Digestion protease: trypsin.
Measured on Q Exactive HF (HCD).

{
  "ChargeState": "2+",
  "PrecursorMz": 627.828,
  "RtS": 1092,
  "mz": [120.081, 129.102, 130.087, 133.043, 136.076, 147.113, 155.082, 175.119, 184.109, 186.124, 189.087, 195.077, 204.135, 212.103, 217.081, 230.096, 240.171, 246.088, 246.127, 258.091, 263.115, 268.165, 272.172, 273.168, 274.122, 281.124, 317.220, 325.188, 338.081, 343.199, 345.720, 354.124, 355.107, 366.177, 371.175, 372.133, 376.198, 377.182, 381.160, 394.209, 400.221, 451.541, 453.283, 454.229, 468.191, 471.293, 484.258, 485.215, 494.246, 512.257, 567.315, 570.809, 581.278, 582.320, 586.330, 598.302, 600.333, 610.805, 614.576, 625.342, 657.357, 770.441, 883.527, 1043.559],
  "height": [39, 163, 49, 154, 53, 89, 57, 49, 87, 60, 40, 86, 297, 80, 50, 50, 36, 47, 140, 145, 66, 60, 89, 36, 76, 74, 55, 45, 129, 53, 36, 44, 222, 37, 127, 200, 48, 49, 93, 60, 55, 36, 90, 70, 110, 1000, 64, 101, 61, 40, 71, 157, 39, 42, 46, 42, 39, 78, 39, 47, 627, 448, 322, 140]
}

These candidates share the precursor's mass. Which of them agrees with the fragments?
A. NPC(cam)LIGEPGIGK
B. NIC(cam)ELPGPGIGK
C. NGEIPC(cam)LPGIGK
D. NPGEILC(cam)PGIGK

A (NPC(cam)LIGEPGIGK).

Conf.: 0.99
Ion assignments: {"y1-18": 129.102, "y1-17": 130.087, "imm. C(cam)": 133.043, "y1": 147.113, "internal PG": 155.082, "a2": 184.109, "y2-18": 186.124, "b2-17": 195.077, "y2": 204.135, "b2": 212.103, "internal PC(cam)-28": 230.096, "internal C(cam)L-28": 246.127, "internal PC(cam)": 258.091, "internal PGI": 268.165, "internal C(cam)L": 274.122, "y3": 317.220, "internal PGIG": 325.188, "b3-18": 354.124, "b3-17": 355.107, "internal PC(cam)L": 371.175, "b3": 372.133, "b4-17": 468.191, "y5": 471.293, "internal PC(cam)LI": 484.258, "b4": 485.215, "y11^2": 570.809, "b5-17": 581.278, "y6-18": 582.320, "b5": 598.302, "y6": 600.333, "y7": 657.357, "y8": 770.441, "y9": 883.527, "y10": 1043.559}